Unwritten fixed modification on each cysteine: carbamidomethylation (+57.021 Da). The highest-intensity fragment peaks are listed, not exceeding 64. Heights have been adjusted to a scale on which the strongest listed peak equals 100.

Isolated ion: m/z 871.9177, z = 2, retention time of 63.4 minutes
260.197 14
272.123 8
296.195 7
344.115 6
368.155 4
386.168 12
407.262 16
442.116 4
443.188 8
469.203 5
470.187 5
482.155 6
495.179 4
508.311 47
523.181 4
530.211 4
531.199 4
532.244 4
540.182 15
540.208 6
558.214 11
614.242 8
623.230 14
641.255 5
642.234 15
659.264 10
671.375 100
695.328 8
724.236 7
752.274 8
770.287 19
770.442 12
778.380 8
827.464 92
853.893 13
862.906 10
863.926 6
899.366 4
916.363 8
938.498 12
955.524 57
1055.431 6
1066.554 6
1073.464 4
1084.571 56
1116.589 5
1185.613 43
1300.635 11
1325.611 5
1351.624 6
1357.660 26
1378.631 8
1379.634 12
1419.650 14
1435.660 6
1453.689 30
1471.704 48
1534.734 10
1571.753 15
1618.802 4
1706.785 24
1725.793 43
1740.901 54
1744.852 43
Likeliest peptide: GDVNGDTEQGVYTFLK
Certainty: firm
Mods: none; Monoisotopic mass: 1741.8159 Da; Error: +2.8 ppm; Bonds covered: 12 of 15; Precursor neutral mass: 1741.821 Da
Explained peaks: 260.197 y2, 272.123 b3, 368.155 b4-H2O, 386.168 b4, 407.262 y3, 443.188 b5, 508.311 y4, 540.208 b6-H2O, 558.214 b6, 641.255 b7-H2O, 642.234 b7-NH3, 659.264 b7, 671.375 y5, 770.287 b8-H2O, 770.442 y6, 827.464 y7, 862.906 p-H2O^2+, 916.363 b9, 938.498 y8-NH3, 955.524 y8, 1055.431 b11-NH3, 1066.554 y9-H2O, 1084.571 y9, 1185.613 y10, 1300.635 y11, 1357.660 y12, 1453.689 y13-H2O, 1471.704 y13

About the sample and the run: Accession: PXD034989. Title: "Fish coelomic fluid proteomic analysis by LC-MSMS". Peptides were generated by digestion with trypsin. MS/MS acquired on timsTOF Pro.